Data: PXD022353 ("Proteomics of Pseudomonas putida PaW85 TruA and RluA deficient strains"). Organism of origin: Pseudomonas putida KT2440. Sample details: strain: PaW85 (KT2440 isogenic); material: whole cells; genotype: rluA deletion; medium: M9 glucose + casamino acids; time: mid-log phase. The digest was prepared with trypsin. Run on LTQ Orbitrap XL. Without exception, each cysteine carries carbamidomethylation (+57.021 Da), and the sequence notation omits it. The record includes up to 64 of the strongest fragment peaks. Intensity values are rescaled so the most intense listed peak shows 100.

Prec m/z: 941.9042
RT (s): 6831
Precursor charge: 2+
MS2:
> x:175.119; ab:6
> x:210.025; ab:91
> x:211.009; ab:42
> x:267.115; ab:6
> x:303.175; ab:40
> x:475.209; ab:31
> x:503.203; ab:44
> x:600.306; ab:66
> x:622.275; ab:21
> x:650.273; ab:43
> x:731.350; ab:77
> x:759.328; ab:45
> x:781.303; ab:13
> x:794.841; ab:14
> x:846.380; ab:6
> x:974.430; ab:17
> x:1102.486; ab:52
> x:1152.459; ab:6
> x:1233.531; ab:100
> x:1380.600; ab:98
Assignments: {"175.12": "y_1 +R", "303.18": "y_2 +Q", "600.31": "y_5 +PAE", "731.35": "y_6 +M", "846.38": "y_7 +D", "974.43": "y_8 +Q", "1102.49": "y_9 +Q", "1233.53": "y_10 +M", "1380.60": "y_11 +F", "759.33": "y_12^2 +H", "794.84": "y_13^2 +A", "503.20": "b_4", "650.27": "b_5 +F", "781.30": "b_6 +M", "1152.46": "b_9 +QQD", "267.12": "a_2", "475.21": "a_4", "622.28": "a_5"}
Candidate sequences:
#1 MYAHFMQQDMPAEQR	high, 99%
Calculated monoisotopic mass: 1881.7960 Da
Precursor mass error: -1.2 ppm
Intensity explained: 84%
Bonds covered: 11 of 14
Organism: Pseudomonas putida
Measured neutral mass: 1881.794 Da